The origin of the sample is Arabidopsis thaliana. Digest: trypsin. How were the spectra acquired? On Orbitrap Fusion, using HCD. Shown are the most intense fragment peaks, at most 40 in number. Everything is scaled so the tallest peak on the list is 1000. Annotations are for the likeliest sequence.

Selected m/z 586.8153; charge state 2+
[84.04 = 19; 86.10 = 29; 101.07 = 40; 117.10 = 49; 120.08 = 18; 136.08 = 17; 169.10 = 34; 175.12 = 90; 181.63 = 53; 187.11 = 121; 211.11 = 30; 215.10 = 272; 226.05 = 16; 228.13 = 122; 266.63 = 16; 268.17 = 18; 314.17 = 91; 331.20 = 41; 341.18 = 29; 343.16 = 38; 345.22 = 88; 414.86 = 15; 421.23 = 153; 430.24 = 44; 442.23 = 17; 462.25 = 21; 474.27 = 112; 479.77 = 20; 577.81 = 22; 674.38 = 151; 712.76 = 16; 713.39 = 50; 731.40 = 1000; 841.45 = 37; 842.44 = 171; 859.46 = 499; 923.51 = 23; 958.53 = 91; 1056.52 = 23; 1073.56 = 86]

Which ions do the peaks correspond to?
y1	175.12
y3	345.22
y4	474.27
y6	674.38
y7	731.40
y8	859.46
y8(2+)	430.24
y9	958.53
y9(2+)	479.77
y10	1073.56
b2	215.10
b3	314.17
b4	442.23
y7-18	713.39
y8-18	841.45
y8-17	842.44
y8-18(2+)	421.23
a2	187.11
p-18(2+)	577.81
internal-VQ	228.13
internal-DVQ	343.16
imm. E-18	84.04
imm. L/I	86.10
imm. Q	101.07

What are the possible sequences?
VDVQGSIEAVR, 0.99

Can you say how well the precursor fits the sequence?
Calculated m/z 586.8171 implies an error of -3.1 ppm.

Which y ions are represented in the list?
y1, y3, y4, y6, y7, y8, y9 and y10.